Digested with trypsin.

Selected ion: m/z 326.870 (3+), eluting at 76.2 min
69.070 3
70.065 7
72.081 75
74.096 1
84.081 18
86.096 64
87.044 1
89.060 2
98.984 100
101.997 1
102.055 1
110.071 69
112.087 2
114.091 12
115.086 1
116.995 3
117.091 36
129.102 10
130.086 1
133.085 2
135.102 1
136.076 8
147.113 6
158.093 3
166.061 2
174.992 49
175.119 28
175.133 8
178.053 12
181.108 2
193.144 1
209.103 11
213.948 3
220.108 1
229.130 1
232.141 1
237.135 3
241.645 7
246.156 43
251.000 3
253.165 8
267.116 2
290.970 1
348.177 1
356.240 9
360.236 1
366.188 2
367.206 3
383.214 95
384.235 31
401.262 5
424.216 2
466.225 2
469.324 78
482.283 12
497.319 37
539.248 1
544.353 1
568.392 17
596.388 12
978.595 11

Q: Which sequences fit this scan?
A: LRGGIVHAR [very strong]

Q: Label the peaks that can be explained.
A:
* 175.119 = y1
* 246.156 = y2
* 383.214 = y3
* 482.283 = y4
* 241.645 = y4^2
* 384.235 = b4
* 497.319 = b5
* 596.388 = b6
* 158.093 = y1-NH3
* 229.130 = y2-NH3
* 366.188 = y3-NH3
* 253.165 = b2-NH3
* 367.206 = b4-NH3
* 356.240 = a4
* 469.324 = a5
* 568.392 = a6
* 978.595 = precursor
* 181.108 = int(HA-CO)
* 209.103 = int(HA)
* 237.135 = int(VH)
* 72.081 = immonium V
* 86.096 = immonium L/I
* 110.071 = immonium H
* 112.087 = immonium R-NH3

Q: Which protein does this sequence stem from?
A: Hydantoinase B/oxoprolinase family protein (HG562_03450, A0AAE7TSL7, Helicobacter pylori), residues 51 to 59; it is shared, with other genes numbering 32.

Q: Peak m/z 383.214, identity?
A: mz=383.214; ion=y3; description=the last 3 residues (HAR), charge 1+

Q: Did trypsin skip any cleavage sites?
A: 1 (after R2).